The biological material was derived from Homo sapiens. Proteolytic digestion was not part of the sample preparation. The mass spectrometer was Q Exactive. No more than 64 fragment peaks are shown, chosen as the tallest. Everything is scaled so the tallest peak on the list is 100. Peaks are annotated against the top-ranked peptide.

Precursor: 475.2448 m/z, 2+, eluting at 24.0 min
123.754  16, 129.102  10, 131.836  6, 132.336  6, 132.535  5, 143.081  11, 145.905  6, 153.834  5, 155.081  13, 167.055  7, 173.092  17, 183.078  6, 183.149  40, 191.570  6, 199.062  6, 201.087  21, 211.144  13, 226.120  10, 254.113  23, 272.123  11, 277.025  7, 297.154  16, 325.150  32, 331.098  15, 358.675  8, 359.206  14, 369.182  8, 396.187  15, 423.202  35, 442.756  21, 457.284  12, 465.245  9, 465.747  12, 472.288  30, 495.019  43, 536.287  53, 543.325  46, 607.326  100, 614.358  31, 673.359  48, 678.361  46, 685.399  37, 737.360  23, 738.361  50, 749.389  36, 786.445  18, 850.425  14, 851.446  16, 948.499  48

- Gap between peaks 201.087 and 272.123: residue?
  They sit 71.036 apart, and that matches alanine (A) (residue mass 71.037).

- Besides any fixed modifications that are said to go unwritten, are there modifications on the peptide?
  Yes, it carries oxidation on M9.

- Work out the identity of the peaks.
  m/z 173.092: a2
m/z 183.078: b2-H2O
m/z 201.087: b2
m/z 254.113: b3-H2O
m/z 272.123: b3
m/z 325.150: b4-H2O
m/z 359.206: y3-CH4SO
m/z 396.187: b5-H2O
m/z 423.202: y3
m/z 472.288: y4-CH4SO
m/z 536.287: y4
m/z 543.325: y5-CH4SO
m/z 607.326: y5
m/z 614.358: y6-CH4SO
m/z 678.361: y6
m/z 685.399: y7-CH4SO
m/z 749.389: y7

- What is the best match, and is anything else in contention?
  EAAAALTRM[Oxidation] - 0.99